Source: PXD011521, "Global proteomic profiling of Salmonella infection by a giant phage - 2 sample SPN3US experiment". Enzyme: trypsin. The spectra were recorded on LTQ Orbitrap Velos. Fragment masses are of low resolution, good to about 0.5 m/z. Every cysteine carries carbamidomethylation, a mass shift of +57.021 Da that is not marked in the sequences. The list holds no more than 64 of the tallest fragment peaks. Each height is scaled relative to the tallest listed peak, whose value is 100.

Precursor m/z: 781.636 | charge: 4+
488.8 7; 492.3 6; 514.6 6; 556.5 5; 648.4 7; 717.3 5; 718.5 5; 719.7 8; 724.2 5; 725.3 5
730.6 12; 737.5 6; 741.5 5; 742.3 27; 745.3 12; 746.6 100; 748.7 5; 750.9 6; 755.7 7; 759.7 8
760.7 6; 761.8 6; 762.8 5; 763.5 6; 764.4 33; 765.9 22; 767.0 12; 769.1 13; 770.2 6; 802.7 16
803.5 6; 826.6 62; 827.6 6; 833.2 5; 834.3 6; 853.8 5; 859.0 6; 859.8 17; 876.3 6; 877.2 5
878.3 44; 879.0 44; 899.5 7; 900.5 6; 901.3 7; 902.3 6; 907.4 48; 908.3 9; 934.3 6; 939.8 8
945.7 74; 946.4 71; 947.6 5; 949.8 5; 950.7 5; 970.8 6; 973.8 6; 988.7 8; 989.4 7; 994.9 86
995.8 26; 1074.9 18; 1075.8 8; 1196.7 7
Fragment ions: 899.5 = y7, 745.3 = y12²⁺, 1074.9 = y18²⁺, 769.1 = y19³⁺, 826.6 = y21³⁺, 878.3 = y23³⁺, 907.4 = y24³⁺, 945.7 = y25³⁺, 994.9 = y26³⁺, 492.3 = b5, 648.4 = b7, 802.7 = y20³⁺ or y13²⁺
First choice: AAM[Oxidation]DSGVATRPIADFDAYIDKLTEFVYK (prob. 99%)
Theoretical neutral mass: 3122.5271 Da | Share of listed intensity explained: 39% | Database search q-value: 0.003 | Precursor neutral mass: 3122.515 Da | Order not fixed by the main ion series: G6-V7, A8-T9, P11-D16, A17-K21, L22-K28